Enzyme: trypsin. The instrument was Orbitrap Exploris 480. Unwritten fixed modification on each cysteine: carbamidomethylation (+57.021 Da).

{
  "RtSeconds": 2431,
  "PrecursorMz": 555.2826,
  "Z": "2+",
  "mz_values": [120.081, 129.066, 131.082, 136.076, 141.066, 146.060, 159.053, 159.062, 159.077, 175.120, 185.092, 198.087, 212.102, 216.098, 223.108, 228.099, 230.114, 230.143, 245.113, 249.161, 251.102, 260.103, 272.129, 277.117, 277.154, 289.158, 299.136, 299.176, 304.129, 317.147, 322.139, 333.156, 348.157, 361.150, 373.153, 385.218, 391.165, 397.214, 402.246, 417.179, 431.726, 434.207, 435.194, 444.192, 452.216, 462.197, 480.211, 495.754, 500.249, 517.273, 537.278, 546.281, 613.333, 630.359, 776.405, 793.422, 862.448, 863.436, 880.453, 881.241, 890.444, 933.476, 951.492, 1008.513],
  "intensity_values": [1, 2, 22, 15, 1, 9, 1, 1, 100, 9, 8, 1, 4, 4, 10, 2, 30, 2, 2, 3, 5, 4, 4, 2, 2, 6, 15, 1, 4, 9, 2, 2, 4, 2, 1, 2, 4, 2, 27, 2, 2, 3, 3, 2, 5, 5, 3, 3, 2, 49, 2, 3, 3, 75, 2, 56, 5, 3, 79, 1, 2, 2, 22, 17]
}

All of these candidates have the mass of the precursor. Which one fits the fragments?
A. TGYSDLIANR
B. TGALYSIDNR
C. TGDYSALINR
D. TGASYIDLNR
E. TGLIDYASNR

D, namely TGASYIDLNR. Matching b and y ions: 6 for A, 8 for B, 6 for C, 13 for D and 5 for E.

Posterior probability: 99%
Interpreted peaks: {"159.077": "b2", "880.453": "y7", "630.359": "y5", "793.422": "y6", "517.273": "y4", "230.114": "b3", "402.246": "y3", "951.492": "y8", "131.082": "a2", "1008.513": "y9", "136.076": "immonium Y", "299.136": "b4-H2O", "223.108": "internal SY-CO", "317.147": "b4", "175.120": "y1", "462.197": "b5-H2O", "862.448": "y7-H2O", "452.216": "a5", "251.102": "internal SY", "304.129": "internal ASY-H2O", "212.102": "b3-H2O", "216.098": "internal GAS", "249.161": "internal YI-CO", "495.754": "y9-H2O^2", "613.333": "y5-NH3", "546.281": "p-H2O^2", "480.211": "b5", "397.214": "y6^2", "500.249": "y4-NH3", "933.476": "y8-H2O", "431.726": "y7-H2O^2", "322.139": "internal ASY", "385.218": "y3-NH3", "129.066": "internal GA", "277.154": "internal YI", "198.087": "internal GAS-H2O", "141.066": "b2-H2O"}